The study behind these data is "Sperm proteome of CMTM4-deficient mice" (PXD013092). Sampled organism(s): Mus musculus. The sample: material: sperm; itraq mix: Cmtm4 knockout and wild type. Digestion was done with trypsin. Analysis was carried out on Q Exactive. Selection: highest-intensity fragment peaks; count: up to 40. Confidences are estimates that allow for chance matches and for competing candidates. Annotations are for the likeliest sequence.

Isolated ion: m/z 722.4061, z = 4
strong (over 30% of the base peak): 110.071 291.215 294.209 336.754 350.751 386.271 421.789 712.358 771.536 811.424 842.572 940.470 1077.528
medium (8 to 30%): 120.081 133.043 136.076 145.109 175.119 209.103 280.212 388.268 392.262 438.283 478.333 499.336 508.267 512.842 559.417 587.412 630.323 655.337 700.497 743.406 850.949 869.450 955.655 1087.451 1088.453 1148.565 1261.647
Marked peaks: b6++ 421.789, b5++ 386.271, b6 842.572, imm. H 110.071, y5 712.358, y1 291.215, y6 811.424, b4++ 350.751, b5 771.536, b3++ 294.209, y8 1077.528, y7 940.470, b3 587.412, imm. F 120.081, b4 700.497, y3 508.267, y9 1148.565, imm. C(cam) 133.043, whole tag 145.109, a3 559.417, b7 955.655, y4 655.337, y15++ 850.949, y10 1261.647, internal AH 209.103, b7++ 478.333
Likeliest peptide: [iTRAQ4plex]-K[iTRAQ4plex]GLIAAIC[Carbamidomethyl]AGPTALLAHEVGFGC[Carbamidomethyl]K[iTRAQ4plex]
Confidence in the match: very strong
Elemental formula: C121[13C]9H216N33[15N]3O33S2
Theoretical neutral mass: 2885.5985 Da
Bond coverage: 15 of 23
Source protein: Parkinson disease protein 7 homolog (Park7, Q99LX0)
Location: 99-122
Order taken from the database: K1-L3, C8-A9, G10-L14, G22-C23